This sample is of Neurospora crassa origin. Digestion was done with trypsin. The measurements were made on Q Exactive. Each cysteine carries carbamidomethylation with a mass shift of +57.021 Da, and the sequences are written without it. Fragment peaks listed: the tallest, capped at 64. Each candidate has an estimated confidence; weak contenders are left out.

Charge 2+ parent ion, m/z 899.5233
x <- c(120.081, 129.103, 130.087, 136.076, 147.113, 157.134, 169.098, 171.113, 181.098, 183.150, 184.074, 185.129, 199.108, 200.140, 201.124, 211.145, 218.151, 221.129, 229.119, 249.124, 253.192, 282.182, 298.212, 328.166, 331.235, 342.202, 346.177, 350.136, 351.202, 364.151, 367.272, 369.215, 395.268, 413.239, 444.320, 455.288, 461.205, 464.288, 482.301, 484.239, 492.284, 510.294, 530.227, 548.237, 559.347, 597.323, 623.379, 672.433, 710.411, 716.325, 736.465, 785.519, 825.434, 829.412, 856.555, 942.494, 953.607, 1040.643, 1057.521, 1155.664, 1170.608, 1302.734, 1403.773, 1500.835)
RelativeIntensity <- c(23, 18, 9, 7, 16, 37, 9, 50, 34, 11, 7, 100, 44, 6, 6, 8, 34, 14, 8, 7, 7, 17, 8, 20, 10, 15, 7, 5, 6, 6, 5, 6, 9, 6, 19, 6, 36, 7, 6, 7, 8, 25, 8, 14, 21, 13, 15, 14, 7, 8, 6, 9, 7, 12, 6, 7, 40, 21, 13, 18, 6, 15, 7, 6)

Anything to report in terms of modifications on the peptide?
None.

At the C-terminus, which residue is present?
K, lysine.

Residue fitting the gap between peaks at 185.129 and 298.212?
The residue mass of leucine or isoleucine (L/I) is 113.084, which matches the gap of 113.083.

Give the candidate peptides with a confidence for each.
IALPTFDSPALIDLIAK, 99%

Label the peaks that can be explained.
b2 = 185.129 | PT-CO internal = 171.113 | PT internal = 199.108 | y9 = 953.607 | a2 = 157.134 | PTFD internal = 461.205 | y2 = 218.151 | PT-H2O internal = 181.098 | PALID internal = 510.294 | imm F = 120.081 | y5 = 559.347 | y10 = 1040.643 | PTF-H2O internal = 328.166 | y4 = 444.320 | y11 = 1155.664 | y1-H2O = 129.103 | ALP internal = 282.182 | y1 = 147.113 | y12 = 1302.734 | PALIDL internal = 623.379 | LID internal = 342.202 | TF-CO internal = 221.129 | PTFDS internal = 548.237 | y6 = 672.433 | LP-CO internal = 183.150 | y3 = 331.235 | y7 = 785.519 | PA internal = 169.098 | b4 = 395.268 | y1-NH3 = 130.087 | ID internal = 229.119 | LP internal = 211.145 | b3 = 298.212 | b9 = 942.494 | y13 = 1403.773 | TF internal = 249.124 | PTF internal = 346.177 | SPAL internal = 369.215 | y14 = 1500.835 | y2-H2O = 200.140 | y8 = 856.555 | LIDL internal = 455.288 | ALID internal = 413.239 | y2-NH3 = 201.124 | TFD internal = 364.151 | a4 = 367.272 | FDS internal = 350.136

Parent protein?
Branched-chain-amino-acid aminotransferase (ilv-6, Q7S699), residues 141 to 157.